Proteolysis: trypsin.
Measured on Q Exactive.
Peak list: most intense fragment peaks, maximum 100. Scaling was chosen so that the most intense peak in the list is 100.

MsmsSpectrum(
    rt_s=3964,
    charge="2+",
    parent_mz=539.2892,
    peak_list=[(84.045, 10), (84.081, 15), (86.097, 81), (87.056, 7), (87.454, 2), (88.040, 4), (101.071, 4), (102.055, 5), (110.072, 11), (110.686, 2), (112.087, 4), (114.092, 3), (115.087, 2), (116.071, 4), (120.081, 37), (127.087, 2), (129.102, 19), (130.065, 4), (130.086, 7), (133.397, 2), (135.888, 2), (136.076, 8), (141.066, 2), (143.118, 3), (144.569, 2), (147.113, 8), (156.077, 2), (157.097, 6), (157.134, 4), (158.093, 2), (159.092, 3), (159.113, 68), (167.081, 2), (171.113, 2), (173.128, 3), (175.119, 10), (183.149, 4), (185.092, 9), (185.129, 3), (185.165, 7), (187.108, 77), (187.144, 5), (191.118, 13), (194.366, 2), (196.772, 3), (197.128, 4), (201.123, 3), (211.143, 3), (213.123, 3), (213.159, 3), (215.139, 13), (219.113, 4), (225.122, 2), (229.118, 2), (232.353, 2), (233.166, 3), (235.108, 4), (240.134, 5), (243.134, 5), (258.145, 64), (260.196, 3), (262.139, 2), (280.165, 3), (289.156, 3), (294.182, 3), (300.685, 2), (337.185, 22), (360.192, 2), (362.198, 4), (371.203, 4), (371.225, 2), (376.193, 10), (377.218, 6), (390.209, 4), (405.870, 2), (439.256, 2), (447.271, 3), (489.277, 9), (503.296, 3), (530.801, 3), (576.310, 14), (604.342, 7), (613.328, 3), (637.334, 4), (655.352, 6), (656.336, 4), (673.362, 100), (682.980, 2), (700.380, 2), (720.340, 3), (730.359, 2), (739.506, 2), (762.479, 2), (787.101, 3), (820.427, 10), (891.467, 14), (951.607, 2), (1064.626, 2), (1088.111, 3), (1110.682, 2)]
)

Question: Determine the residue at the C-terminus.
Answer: Arginine [R].

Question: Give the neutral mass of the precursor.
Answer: M = (m/z − 1.00728) × 2 = 1076.564 Da.

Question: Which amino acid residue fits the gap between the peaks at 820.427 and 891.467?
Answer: The gap equals 71.040 and corresponds to alanine (A), which has a residue mass of 71.037.

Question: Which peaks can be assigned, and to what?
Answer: y1 +R = 175.12, y4 +GSG = 376.19, y5 +I = 489.28, y6 +S = 576.31, y7 +P = 673.36, y7++ = 337.19, y8 +F = 820.43, y9 +A = 891.47, b2 +SV = 187.11, b3 +A = 258.15, y1-NH3 = 158.09, y7-H2O = 655.35, y7-NH3 = 656.34, b3-H2O = 240.13, a2 = 159.11, internal-VA-CO = 143.12, internal-PS-CO = 157.10, internal-PS-H2O = 167.08, internal-VA = 171.11, internal-SI-CO = 173.13, internal-PS = 185.09, internal-AF-CO = 191.12, internal-SI = 201.12, internal-AF = 219.11, Imm-L/I = 86.10, Imm-R-NH3 = 112.09, Imm-F = 120.08

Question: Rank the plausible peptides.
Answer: SVAFPSIGSGR [secure, 99%]